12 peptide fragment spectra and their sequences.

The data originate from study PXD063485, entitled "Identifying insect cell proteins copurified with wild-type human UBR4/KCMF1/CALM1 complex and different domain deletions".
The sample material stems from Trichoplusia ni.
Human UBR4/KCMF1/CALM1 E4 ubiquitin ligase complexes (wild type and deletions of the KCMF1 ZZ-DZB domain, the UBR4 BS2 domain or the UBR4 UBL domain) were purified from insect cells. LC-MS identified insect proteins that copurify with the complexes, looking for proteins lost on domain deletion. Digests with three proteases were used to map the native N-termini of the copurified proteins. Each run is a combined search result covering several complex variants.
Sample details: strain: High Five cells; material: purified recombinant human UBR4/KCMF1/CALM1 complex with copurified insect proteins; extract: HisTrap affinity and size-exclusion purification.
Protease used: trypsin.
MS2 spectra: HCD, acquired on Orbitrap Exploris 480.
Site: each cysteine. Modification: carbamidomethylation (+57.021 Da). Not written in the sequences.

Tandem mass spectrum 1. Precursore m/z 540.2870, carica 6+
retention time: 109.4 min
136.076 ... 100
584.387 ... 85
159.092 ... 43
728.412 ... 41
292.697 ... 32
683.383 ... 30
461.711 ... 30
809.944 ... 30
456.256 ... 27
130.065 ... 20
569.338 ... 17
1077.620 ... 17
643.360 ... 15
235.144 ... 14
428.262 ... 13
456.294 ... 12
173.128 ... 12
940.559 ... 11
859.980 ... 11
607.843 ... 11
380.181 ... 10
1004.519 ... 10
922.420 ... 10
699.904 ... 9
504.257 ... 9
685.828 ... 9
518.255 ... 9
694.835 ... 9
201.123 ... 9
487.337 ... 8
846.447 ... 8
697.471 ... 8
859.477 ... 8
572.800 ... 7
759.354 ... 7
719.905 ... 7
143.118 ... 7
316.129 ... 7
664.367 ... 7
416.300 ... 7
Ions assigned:
136.076,imm(Y)
159.092,imm(W)
173.128,int. SL-CO
201.123,int. SL
292.697,y5^2
316.129,int. WE
416.300,y3
428.262,a4
456.256,b4
487.337,y4
569.338,b5
584.387,y5
607.843,y10^2
643.360,y11^2
683.383,b6
694.835,b12-H2O^2
697.471,y6
699.904,y12^2
719.905,y13-NH3^2
728.412,y13^2
809.944,y14^2
846.447,b7
859.477,y15^2
859.980,y15^2 iso1
940.559,y8
1004.519,b9
1077.620,y9
Putative IDs:
#1 ERGIINYGTWESLVYGIAHHNELPALRK: almost certain
Error: -3.3 ppm
Source protein: Saccharopine dehydrogenase-like oxidoreductase (LOC113496382, A0A7E5VSQ4)
Organism: Trichoplusia ni

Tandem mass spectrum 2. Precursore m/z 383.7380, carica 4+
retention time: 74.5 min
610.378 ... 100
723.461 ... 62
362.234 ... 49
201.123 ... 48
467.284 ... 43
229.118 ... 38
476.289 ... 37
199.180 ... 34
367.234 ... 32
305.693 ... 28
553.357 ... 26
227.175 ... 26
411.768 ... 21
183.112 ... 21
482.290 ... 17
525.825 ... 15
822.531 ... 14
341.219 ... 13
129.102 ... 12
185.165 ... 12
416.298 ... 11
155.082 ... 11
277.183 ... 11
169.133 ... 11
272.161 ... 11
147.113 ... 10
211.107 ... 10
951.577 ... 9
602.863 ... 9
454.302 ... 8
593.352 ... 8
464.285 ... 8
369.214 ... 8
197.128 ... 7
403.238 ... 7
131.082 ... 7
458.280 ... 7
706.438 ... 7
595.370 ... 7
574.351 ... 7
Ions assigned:
129.102,y1-H2O
147.113,y1
155.082,int. GP
169.133,int. PV-CO
197.128,int. PV
199.180,a2
201.123,int. VE-CO
211.107,int. VE-H2O
227.175,b2
229.118,int. VE
272.161,int. LTG
277.183,y4^2
305.693,y5^2
362.234,y6^2
367.234,b4-H2O
369.214,int. LTGP
411.768,y7^2
416.298,y3
464.285,b5-H2O
467.284,y8-H2O^2
476.289,y8^2
525.825,y9^2
553.357,y4
574.351,y10^2
593.352,y5-NH3
602.863,y11^2
610.378,y5
706.438,y6-NH3
723.461,y6
822.531,y7
951.577,y8
Putative IDs:
#1 LLTGPVEVLGHRLK: almost certain
Error: -1.1 ppm

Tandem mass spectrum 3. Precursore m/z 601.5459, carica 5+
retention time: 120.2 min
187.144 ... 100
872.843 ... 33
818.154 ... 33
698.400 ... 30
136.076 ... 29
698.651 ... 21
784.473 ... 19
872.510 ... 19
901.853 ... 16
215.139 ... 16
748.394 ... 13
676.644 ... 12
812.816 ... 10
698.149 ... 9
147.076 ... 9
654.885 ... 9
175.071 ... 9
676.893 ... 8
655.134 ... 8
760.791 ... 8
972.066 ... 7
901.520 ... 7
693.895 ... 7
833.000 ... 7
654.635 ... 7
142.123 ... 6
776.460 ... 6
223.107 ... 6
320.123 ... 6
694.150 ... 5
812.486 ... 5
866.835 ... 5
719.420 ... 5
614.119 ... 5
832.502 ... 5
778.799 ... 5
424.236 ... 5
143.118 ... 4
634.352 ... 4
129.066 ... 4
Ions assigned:
136.076,imm(Y)
147.076,int. SS-CO
175.071,int. SS
187.144,a2
215.139,b2
424.236,y7^2
634.352,y5
719.420,y12^2
748.394,y6
760.791,y19^3
784.473,y20^3
818.154,y21^3
832.502,y14^2
833.000,y14^2 iso1
872.510,y22^3
872.843,y22^3 iso1
901.520,y23^3
901.853,y23^3 iso1
Putative IDs:
#1 TISSYTAFSRLILILRALHVNTERTK: highly likely
Error: -3.3 ppm
Source protein: Pre-mRNA-processing-splicing factor 8 (LOC113502029, A0A7E5WFK0)
Organism: Trichoplusia ni

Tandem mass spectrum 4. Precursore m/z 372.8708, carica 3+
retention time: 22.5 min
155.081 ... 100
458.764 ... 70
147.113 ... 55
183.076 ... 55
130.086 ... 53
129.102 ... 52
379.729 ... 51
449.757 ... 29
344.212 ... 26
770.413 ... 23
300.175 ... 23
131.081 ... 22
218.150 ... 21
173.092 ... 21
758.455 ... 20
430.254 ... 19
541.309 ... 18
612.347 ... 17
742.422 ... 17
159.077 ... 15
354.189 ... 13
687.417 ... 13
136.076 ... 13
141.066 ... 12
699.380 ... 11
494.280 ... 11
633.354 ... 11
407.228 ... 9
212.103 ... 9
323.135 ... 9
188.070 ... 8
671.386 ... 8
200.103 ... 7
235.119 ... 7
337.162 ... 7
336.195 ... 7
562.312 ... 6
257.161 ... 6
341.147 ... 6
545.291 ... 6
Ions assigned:
129.102,y1-H2O
130.086,y1-NH3
131.081,int. GT-CO
141.066,int. GT-H2O
147.113,y1
159.077,int. GT
173.092,a2
183.076,b2-H2O
218.150,y2
300.175,y5-NH3^2
341.147,b4-H2O
344.212,y6^2
379.729,y7^2
430.254,y8^2
449.757,y9-H2O^2
458.764,y9^2
494.280,y10^2
687.417,y6
758.455,y7
Putative IDs:
#1 EAGTAARELAK: almost certain
Error: -2.6 ppm
Source protein: Structural maintenance of chromosomes protein (LOC113502179, A0A7E5WFC3)
Organism: Trichoplusia ni

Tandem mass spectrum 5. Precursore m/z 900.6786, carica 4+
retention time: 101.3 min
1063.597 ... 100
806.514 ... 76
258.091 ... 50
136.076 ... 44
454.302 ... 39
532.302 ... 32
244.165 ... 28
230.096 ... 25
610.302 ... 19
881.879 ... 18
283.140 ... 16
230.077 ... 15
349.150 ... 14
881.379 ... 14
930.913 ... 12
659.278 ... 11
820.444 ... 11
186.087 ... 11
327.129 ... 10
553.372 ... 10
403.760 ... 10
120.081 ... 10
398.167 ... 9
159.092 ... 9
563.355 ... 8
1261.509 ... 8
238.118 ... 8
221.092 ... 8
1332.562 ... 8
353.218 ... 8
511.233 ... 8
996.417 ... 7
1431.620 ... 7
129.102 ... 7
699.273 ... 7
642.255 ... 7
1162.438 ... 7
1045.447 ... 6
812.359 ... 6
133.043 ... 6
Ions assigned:
120.081,imm(F)
129.102,y1-H2O
133.043,imm(C(cam))
136.076,imm(Y)
186.087,int. AN
221.092,int. YG
230.077,b2
230.096,int. PC-CO
244.165,y2
258.091,int. PC
283.140,int. NPA
327.129,b3
349.150,int. YGQ
353.218,int. PGVV
398.167,b4
403.760,y8^2
454.302,y4
511.233,int. PCPGV
532.302,y10^2
553.372,y5
563.355,int. PGVVPL
610.302,int. PCPGVV
642.255,b6-NH3
659.278,b6
699.273,b7-NH3
806.514,y8
812.359,b8-NH3
1045.447,b18^2
1063.597,y10
Putative IDs:
#1 DNPANFGIGCERPCICEVYGQVPCPGVVPLPK: highly likely
Error: +0.7 ppm
Source protein: Small ribosomal subunit protein mS25 (LOC113495217, A0A7E5VNA6)
Organism: Trichoplusia ni

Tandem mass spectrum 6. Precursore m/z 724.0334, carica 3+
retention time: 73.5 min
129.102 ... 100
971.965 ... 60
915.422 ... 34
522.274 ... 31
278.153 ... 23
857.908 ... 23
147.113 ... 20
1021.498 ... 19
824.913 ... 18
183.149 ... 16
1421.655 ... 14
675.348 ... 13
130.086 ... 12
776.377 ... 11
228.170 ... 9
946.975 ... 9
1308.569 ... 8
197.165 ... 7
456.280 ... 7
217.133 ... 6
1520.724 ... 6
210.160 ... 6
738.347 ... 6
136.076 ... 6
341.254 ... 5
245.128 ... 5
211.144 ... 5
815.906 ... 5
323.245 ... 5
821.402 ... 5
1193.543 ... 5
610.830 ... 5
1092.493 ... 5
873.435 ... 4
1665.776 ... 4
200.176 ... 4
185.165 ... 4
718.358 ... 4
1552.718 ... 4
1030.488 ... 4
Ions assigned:
129.102,y1-H2O
130.086,y1-NH3
136.076,imm(Y)
147.113,y1
200.176,a2
210.160,b2-H2O
211.144,b2-NH3
217.133,int. PF-CO
228.170,b2
245.128,int. PF
278.153,y2
323.245,b3-H2O
341.254,b3
456.280,b4
522.274,y4
610.830,y11^2
675.348,y12^2
718.358,p-NH3^3
738.347,y6
776.377,y14^2
815.906,b15-H2O^2
821.402,b7
824.913,b15^2
857.908,y15^2
873.435,b16^2
915.422,y16^2
946.975,b17^2
971.965,y17^2
1021.498,y18^2
Putative IDs:
#1 KVIDYSDEGGRVLSEPFMK: almost certain
Error: +0.4 ppm
Source protein: ATP-dependent helicase brm (LOC113492515, A0A7E5VBY5)
Organism: Trichoplusia ni

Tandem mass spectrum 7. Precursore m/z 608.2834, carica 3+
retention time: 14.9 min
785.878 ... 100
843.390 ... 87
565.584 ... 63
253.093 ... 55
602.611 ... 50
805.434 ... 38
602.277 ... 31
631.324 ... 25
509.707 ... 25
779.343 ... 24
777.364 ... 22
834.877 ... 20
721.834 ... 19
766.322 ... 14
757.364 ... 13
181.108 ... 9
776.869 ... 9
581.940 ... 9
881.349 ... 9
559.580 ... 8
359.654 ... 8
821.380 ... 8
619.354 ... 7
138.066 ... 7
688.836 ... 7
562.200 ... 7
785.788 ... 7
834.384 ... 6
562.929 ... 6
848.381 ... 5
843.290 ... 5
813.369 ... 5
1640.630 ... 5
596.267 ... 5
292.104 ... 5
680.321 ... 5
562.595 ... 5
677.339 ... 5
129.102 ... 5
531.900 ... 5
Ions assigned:
129.102,y1-H2O
253.093,b2
292.104,b3-H2O
359.654,b6^2
509.707,b9^2
562.200,b5
562.595,y14^3
562.929,y14^3 iso1
602.277,p-H2O^3
602.611,p-NH3^3
619.354,y5
631.324,y10^2
680.321,y11-NH3^2
688.836,y11^2
757.364,y12^2
776.869,y13-H2O^2
777.364,y13-NH3^2
779.343,b13-H2O^2
785.878,y13^2
805.434,y6
834.384,y14-H2O^2
834.877,y14-NH3^2
843.390,y14^2
Putative IDs:
#1 HDGHDRQGDWNTRTK: almost certain
Error: +1.6 ppm
Source protein: La-related protein 1-like (LOC113508673, A0A7E5X2W4)
Organism: Trichoplusia ni

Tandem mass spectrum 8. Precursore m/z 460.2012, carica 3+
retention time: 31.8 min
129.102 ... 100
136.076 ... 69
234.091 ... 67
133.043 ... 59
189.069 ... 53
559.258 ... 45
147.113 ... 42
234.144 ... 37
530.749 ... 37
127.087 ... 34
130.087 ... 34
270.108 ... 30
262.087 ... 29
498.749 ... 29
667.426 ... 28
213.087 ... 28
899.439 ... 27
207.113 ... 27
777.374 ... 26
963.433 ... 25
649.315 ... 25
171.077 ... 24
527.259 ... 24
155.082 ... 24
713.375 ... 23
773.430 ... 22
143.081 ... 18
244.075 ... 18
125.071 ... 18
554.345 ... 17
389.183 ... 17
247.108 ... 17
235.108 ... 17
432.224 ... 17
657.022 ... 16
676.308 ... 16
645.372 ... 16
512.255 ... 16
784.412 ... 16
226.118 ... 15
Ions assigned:
129.102,y1-H2O
130.087,y1-NH3
133.043,a1
147.113,y1
234.091,a2
244.075,b2-H2O
262.087,b2
270.108,int. GPD
498.749,y10-CH4SO^2
512.255,y4
527.259,y11-CH4SO^2
530.749,y10^2
559.258,y11^2
649.315,y5
713.375,y7-CH4SO
777.374,y7
784.412,y8-CH4SO
899.439,y9-CH4SO
963.433,y9
Putative IDs:
#1 CTGPDAGAHFAM(+15.99)K: almost certain
Error: +0.9 ppm
Source protein: Ribosomal protein S6 kinase (LOC113504422, A0A7E5WP50)
Organism: Trichoplusia ni

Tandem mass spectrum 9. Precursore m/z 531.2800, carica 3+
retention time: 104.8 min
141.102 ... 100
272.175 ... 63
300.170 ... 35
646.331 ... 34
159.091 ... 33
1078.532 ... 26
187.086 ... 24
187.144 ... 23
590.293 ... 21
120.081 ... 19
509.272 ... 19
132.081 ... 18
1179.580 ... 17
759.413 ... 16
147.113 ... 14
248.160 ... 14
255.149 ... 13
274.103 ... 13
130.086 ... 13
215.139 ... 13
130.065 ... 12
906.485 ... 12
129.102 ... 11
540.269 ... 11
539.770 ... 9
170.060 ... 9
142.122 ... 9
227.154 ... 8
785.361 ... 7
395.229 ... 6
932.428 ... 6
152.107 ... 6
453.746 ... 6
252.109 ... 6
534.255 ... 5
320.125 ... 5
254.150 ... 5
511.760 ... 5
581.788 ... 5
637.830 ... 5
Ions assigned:
120.081,imm(F)
129.102,y1-H2O
130.086,y1-NH3
147.113,y1
159.091,imm(W)
187.144,int. LT-CO
215.139,int. LT
248.160,y2
252.109,int. HN
272.175,a2
274.103,int. TGD
300.170,b2
320.125,int. GDF
395.229,y3
453.746,y7^2
509.272,y4
539.770,y9^2
540.269,y9^2 iso1
590.293,y10^2
637.830,y11-H2O^2
646.331,y5
759.413,y6
906.485,y7
1078.532,y9
1179.580,y10
Putative IDs:
#1 LWLTGDFLHNFTK: almost certain
Error: -0.8 ppm
Source protein: Probable tyrosyl-DNA phosphodiesterase (LOC113492318, A0A7E5VBB3)
Organism: Trichoplusia ni

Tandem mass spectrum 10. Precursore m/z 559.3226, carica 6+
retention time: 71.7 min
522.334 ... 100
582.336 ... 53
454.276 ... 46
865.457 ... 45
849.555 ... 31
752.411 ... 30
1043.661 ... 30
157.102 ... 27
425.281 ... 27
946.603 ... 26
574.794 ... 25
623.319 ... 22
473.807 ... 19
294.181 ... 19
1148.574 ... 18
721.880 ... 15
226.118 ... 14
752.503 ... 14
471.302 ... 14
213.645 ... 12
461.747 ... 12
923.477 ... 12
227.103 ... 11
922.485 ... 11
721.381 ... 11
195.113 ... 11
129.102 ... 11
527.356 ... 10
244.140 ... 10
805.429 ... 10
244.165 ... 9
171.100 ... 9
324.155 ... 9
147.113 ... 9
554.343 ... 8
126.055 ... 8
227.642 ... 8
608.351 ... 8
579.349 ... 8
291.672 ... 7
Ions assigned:
129.102,y1-H2O
147.113,y1
171.100,b3^2
195.113,int. PP
226.118,int. QP
227.103,int. PE
227.642,b4^2
244.140,b2
291.672,b5^2
294.181,int. PPV
324.155,int. PEP
425.281,y8^2
454.276,b4
473.807,y9^2
522.334,y10^2
527.356,y5
554.343,a5
579.349,int. PPVVSV
582.336,b5
752.411,b13^2
752.503,y7
849.555,y8
865.457,b15^2
946.603,y9
1043.661,y10
Putative IDs:
#1 RSPLQPQQQGRVQPEPPVVSVPPPPKPAIVK: highly likely
Error: -2.0 ppm
Source protein: La-related protein 1-like (LOC113508673, A0A7E5X2W4)
Organism: Trichoplusia ni

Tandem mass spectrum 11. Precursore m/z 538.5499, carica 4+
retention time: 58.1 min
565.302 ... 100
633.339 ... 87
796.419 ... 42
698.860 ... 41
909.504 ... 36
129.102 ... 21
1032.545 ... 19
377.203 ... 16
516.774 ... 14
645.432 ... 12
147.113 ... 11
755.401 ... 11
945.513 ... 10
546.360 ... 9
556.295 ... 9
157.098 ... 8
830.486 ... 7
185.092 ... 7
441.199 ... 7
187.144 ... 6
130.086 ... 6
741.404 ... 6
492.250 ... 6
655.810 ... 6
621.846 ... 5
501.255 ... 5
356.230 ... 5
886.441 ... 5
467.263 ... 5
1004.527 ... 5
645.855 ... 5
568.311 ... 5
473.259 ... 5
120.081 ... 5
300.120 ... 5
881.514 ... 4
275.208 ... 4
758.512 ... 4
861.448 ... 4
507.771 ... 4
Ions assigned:
129.102,y1-H2O
130.086,y1-NH3
147.113,y1
157.098,int. PS-CO
185.092,int. PS
275.208,y2
300.120,int. PSD
356.230,b3
377.203,y11^3
441.199,int. PDLD
473.259,y9^2
507.771,y10-H2O^2
516.774,y10^2
556.295,y11-H2O^2
565.302,y11^2
568.311,b5
621.846,y12^2
796.419,b7
830.486,y8
881.514,a8
909.504,b8
945.513,y9
1032.545,y10
Putative IDs:
#1 KLNPDLDIIPSDGSARPSKK: almost certain
Error: +0.4 ppm
Source protein: Zinc finger protein Xfin-like (LOC113502147, A0A7E5WG01)
Organism: Trichoplusia ni

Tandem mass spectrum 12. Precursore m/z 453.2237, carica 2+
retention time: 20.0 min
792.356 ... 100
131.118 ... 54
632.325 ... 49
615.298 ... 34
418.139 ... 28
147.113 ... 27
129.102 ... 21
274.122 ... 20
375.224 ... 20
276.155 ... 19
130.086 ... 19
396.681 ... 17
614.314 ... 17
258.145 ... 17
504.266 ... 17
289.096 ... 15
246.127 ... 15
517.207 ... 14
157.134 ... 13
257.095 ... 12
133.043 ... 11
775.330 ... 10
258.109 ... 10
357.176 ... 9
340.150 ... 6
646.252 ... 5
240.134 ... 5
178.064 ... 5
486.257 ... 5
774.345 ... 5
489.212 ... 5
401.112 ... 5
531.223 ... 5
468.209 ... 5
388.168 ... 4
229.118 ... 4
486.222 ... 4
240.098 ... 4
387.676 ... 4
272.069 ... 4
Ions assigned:
129.102,y1-H2O
130.086,y1-NH3
133.043,imm(C(cam))
147.113,y1
229.118,int. EV
240.098,int. QE-H2O
246.127,a2
258.109,int. QE
258.145,y2-H2O
274.122,b2
276.155,y2
289.096,int. CQ
357.176,int. QEV
375.224,y3
387.676,y6-H2O^2
388.168,y6-NH3^2
396.681,y6^2
418.139,int. CQE
486.222,int. QEVE
486.257,y4-H2O
504.266,y4
517.207,int. CQEV
531.223,b4
614.314,y5-H2O
615.298,y5-NH3
632.325,y5
774.345,y6-H2O
775.330,y6-NH3
792.356,y6
Putative IDs:
#1 LCQEVEK: almost certain
Error: +0.5 ppm
Source protein: Uncharacterized protein LOC113501910 isoform X1 (LOC113501910, A0A7E5WED3)
Organism: Trichoplusia ni